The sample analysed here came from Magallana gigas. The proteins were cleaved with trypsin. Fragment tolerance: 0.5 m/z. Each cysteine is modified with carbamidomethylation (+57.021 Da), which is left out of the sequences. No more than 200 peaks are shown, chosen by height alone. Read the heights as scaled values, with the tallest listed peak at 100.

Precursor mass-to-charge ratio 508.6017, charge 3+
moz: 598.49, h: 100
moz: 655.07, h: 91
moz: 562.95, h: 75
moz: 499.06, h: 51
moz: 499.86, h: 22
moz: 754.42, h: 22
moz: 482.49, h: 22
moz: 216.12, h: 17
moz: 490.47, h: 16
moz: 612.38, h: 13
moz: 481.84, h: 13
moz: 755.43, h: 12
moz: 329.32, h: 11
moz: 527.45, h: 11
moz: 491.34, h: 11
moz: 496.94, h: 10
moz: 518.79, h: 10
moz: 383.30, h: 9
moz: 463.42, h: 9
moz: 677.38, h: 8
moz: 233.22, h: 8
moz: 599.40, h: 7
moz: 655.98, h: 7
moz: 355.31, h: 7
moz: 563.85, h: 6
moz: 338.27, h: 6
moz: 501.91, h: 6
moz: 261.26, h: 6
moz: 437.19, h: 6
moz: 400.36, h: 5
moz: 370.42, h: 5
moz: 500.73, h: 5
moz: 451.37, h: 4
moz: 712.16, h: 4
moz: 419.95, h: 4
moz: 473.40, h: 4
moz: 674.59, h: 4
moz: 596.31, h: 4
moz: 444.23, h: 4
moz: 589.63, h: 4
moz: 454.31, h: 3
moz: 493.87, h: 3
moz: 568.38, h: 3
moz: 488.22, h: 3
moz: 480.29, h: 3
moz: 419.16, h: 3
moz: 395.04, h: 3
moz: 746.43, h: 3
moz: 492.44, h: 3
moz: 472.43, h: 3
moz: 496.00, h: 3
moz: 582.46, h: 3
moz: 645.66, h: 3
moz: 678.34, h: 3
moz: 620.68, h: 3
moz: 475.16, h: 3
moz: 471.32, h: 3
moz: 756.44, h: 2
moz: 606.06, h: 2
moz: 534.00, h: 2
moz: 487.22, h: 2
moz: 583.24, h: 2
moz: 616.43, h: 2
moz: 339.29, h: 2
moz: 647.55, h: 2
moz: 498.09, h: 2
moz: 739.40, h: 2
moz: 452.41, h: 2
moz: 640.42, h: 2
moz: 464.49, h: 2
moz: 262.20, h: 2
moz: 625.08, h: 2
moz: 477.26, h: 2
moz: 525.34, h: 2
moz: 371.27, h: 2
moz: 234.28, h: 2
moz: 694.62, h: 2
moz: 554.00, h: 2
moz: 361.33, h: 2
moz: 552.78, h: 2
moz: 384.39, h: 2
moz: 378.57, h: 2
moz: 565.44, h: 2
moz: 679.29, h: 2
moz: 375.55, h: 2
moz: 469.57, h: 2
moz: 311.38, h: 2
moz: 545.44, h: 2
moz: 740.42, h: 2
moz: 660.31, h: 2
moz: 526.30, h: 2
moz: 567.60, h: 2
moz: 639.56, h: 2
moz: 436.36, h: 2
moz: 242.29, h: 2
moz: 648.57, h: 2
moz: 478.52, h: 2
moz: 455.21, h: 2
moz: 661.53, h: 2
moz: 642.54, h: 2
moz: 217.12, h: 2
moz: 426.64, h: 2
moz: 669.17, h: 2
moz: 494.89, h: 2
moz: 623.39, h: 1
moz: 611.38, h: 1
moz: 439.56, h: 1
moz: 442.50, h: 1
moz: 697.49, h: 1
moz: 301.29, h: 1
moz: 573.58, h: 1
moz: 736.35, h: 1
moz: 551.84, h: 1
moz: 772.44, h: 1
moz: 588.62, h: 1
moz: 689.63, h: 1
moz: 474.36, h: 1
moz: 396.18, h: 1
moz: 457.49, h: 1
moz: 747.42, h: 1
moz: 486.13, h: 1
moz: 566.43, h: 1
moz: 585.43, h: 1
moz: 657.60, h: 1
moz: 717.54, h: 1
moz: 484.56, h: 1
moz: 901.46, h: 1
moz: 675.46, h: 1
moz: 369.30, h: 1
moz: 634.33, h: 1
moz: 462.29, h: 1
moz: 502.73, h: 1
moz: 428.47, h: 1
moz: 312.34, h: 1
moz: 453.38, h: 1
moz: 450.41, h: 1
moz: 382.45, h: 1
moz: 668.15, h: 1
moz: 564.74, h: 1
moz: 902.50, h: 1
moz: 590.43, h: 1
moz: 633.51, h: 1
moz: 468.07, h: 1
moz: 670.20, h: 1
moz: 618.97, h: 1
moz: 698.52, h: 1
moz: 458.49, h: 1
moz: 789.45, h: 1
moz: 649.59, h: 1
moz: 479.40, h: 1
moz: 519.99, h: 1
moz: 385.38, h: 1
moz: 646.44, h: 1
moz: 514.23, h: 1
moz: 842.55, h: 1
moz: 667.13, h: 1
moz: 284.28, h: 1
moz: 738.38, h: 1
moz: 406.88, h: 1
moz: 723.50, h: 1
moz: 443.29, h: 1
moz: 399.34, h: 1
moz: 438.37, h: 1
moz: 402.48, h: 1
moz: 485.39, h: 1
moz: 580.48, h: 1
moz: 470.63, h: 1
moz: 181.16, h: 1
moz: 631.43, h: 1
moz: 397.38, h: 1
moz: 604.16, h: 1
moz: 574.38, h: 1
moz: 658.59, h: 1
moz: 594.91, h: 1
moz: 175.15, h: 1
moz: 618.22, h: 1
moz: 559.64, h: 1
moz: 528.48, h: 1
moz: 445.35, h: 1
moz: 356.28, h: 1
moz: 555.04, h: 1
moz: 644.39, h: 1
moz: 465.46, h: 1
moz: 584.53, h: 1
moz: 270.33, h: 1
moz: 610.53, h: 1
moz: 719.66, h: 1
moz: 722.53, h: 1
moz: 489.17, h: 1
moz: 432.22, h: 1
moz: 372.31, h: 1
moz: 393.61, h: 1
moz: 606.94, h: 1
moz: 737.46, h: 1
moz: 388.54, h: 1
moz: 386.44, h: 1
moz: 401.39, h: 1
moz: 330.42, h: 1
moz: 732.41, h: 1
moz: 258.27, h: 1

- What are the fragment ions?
  216.12 (b2+), 329.32 (b3+), 383.30 (b4-NH3+), 384.39 (b4-NH3+ iso1), 400.36 (b4+), 401.39 (b4+ iso1), 419.95 (y8++), 463.42 (y9++), 471.32 (b5+), 527.45 (y10++), 562.95 (y11++), 598.49 (y12++), 655.07 (y13++), 739.40 (y7+)

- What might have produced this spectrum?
  1. TNLAAQSVGAHIGER | firm

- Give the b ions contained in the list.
  b2, b3, b4 and b5.

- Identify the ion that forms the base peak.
  The ion y12++ accounts for m/z 598.49: the last 12 residues (AAQSVGAHIGER), charge 2+.